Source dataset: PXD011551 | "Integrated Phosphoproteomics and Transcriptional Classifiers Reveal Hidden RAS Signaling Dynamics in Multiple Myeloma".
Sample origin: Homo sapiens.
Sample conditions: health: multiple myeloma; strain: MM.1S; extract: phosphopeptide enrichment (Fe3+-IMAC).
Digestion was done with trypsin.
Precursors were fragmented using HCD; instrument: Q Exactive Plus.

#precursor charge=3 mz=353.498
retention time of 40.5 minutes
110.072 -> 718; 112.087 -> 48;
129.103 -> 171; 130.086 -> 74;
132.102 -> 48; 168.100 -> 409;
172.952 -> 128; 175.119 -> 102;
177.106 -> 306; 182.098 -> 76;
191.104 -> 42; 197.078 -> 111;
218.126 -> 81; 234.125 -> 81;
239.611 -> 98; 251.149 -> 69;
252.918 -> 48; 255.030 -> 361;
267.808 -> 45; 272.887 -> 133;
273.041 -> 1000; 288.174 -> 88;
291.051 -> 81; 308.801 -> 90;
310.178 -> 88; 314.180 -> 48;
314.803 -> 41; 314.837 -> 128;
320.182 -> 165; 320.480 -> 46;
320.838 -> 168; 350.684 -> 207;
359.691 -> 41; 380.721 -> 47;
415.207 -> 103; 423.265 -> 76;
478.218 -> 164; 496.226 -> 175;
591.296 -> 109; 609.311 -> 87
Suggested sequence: RSHDLHT[+79.9663]L
ID confidence: 0.60
Alternative assignments: RS[+79.9663]HDLHTL (0.35)
Localization is not certain.
Neutral mass: 1057.472 Da
Peaks accounted for for the leading candidate: y1+ (132.10); b3++ (191.10); b4+ (496.23); b5+ (609.31); b3-H2O++ (182.10); b4-H2O+ (478.22); b4-H2O++ (239.61); b5-H2O+ (591.30); b7-H3PO4++ (415.21); precursor-H3PO4+++ (320.84); H immonium (110.07); R-NH3 immonium (112.09)